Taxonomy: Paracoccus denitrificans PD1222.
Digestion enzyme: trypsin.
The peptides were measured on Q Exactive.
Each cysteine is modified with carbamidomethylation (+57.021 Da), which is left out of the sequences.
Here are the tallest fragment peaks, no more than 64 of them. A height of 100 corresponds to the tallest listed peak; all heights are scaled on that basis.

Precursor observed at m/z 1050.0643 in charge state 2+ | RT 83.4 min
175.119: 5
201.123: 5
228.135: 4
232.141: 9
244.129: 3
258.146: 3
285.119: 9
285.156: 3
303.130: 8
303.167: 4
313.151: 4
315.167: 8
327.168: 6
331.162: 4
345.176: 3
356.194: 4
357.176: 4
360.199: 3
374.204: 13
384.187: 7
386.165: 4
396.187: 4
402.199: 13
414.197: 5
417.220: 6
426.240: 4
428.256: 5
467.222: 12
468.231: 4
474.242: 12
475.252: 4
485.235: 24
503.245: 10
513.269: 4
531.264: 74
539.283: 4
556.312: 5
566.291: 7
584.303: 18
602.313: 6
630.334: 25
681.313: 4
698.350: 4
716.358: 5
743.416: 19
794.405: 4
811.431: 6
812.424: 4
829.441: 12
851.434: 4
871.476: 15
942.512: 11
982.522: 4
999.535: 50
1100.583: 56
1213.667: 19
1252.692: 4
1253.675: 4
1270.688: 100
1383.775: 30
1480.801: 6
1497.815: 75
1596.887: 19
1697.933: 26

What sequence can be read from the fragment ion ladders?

Charge 2+ and m/z 1050.0643 put the neutral mass of the precursor at 2098.114 Da.

y ladder (C-terminus first), start = water + proton (19.018):
y1 175.119: +156.101 = R
y2 232.141: +57.022 = G
y3 360.199: +128.058 = Q
y4 417.220: +57.021 = G
y5 474.242: +57.022 = G
y6 531.264: +57.022 = G
y7 630.334: +99.070 = V
y8 743.416: +113.082 = L/I
y9 871.476: +128.060 = Q
y10 942.512: +71.036 = A
y ion 1213.667: +271.155 = residues left unassigned
y ion 1270.688: +57.021 = G
y ion 1383.775: +113.087 = L/I
y ion 1497.815: +114.040 = N
y ion 1596.887: +99.072 = V
y ion 1697.933: +101.046 = T
How far from the last y ion to MH+? 401.19 = residues left unassigned

For the b series, read from the N-terminus and start from a proton (1.007):
b ion 303.130: +302.123 = residues left unassigned
b ion 402.199: +99.069 = V
b ion 503.245: +101.046 = T
b ion 602.313: +99.068 = V
b ion 716.358: +114.045 = N
b ion 829.441: +113.083 = L/I

So far the sequence reads {302.123}VTVNLG{271.155}AQLVGGGQGR, with masses in place of the unread parts. L is written for L/I.

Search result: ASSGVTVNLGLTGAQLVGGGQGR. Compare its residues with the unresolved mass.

Gap 302.123 -> ASSG (302.123)
Gap 271.155 -> LTG (271.153)
Calculated mass 2098.113 Da; observed 2098.114 Da.

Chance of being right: 99%
Peak labels:
m/z 175.119: y1
m/z 232.141: y2
m/z 360.199: y3
m/z 417.220: y4
m/z 474.242: y5
m/z 531.264: y6
m/z 630.334: y7
m/z 743.416: y8
m/z 871.476: y9
m/z 942.512: y10
m/z 1213.667: y13
m/z 1270.688: y14
m/z 1383.775: y15
m/z 1497.815: y16
m/z 1596.887: y17
m/z 1697.933: y18
m/z 303.130: b4
m/z 402.199: b5
m/z 503.245: b6
m/z 602.313: b7
m/z 716.358: b8
m/z 829.441: b9
m/z 1480.801: y16-NH3
m/z 285.119: b4-H2O
m/z 384.187: b5-H2O
m/z 485.235: b6-H2O
m/z 584.303: b7-H2O
m/z 698.350: b8-H2O
m/z 811.431: b9-H2O
m/z 982.522: b11-NH3
m/z 374.204: a5
m/z 475.252: a6
m/z 201.123: int. VT
m/z 228.135: int. NL
m/z 244.129: int. SGV
m/z 258.146: int. GVT
m/z 285.156: int. NLG
m/z 315.167: int. TVN
m/z 331.162: int. SSGV
m/z 345.176: int. SGVT